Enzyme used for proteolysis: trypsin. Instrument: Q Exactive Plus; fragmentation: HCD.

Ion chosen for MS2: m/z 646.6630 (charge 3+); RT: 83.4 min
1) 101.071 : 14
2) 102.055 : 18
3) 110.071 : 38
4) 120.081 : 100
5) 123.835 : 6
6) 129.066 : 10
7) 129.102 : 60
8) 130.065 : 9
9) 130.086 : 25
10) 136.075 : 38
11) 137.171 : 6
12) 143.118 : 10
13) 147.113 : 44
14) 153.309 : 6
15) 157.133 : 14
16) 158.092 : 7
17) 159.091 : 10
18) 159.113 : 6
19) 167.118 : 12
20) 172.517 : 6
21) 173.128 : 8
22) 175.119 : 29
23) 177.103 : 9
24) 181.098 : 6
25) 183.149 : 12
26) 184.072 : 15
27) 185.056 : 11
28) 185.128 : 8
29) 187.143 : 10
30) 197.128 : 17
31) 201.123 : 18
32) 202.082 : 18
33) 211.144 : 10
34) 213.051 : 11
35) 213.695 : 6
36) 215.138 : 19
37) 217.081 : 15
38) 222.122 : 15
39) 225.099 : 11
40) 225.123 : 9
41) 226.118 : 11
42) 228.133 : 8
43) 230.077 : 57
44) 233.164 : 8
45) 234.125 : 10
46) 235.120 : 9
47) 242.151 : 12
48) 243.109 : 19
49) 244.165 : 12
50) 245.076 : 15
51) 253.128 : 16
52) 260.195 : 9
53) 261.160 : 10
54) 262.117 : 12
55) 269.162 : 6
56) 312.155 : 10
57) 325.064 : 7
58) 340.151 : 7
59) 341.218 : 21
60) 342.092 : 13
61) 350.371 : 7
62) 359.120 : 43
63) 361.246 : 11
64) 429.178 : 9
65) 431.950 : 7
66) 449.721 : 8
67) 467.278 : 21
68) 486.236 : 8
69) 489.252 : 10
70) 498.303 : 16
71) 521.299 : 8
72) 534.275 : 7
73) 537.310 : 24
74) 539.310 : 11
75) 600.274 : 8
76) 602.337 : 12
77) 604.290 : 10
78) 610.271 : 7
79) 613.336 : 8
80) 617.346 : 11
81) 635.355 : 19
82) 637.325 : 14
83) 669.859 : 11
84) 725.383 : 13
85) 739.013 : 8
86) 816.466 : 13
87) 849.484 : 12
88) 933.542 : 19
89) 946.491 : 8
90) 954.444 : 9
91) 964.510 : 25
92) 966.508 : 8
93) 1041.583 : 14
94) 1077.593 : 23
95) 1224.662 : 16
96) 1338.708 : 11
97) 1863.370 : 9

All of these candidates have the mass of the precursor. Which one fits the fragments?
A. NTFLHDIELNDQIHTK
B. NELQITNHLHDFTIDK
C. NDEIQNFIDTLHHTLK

Candidate C. For the b and y ions, the match counts are 2 for A, 1 for B and 14 for C.

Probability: 99%
Fragment annotation: imm. F (120.081), y1-H2O (129.102), b2 (230.077), y1 (147.113), b3 (359.120), imm. H (110.071), y8 (964.510), y1-NH3 (130.086), y9 (1077.593), y5 (635.355), a2 (202.082), imm. E (102.055), y10 (1224.662), y4 (498.303), imm. Q (101.071), y12-NH3++ (725.383), b3-NH3 (342.092), y7 (849.484), y11 (1338.708), b2-NH3 (213.051), y9++ (539.310), y11++ (669.859), y5-H2O (617.346), y3 (361.246), int TLHH (489.252), y2 (260.195)